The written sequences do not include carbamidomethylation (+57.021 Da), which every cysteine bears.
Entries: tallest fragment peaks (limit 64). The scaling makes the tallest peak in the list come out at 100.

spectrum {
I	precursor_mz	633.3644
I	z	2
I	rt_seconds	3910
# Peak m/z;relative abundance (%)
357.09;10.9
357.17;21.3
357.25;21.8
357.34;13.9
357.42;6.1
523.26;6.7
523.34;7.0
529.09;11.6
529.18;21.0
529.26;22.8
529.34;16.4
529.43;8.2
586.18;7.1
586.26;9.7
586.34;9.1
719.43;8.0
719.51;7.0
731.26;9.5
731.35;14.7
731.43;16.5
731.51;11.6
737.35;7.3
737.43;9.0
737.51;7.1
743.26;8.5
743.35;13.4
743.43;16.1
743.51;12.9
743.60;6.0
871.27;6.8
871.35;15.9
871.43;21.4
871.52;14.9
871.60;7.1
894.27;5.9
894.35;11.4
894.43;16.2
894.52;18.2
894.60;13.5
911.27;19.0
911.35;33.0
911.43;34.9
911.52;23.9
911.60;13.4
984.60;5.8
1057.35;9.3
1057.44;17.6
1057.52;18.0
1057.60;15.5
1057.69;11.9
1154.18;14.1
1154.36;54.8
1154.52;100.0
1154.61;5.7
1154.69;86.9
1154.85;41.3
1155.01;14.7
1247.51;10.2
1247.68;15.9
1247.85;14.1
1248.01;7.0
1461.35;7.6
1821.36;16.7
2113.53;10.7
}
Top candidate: APLLQLTPEQR
Confidence: moderate
Fragment matches: 523.34: b5, 529.26: y4, 719.43: b7-H2O, 737.43: b7, 743.43: y6, 871.43: y7, 984.60: y8

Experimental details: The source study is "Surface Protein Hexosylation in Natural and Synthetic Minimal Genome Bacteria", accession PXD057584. The study covers Mycoplasmoides genitalium G37 and Mycoplasma mycoides subsp. capri str. GM12. For digestion, trypsin was used. The instrument in this experiment was LTQ Orbitrap Velos Pro. Low-resolution MS/MS; allow 0.5 m/z on fragment masses.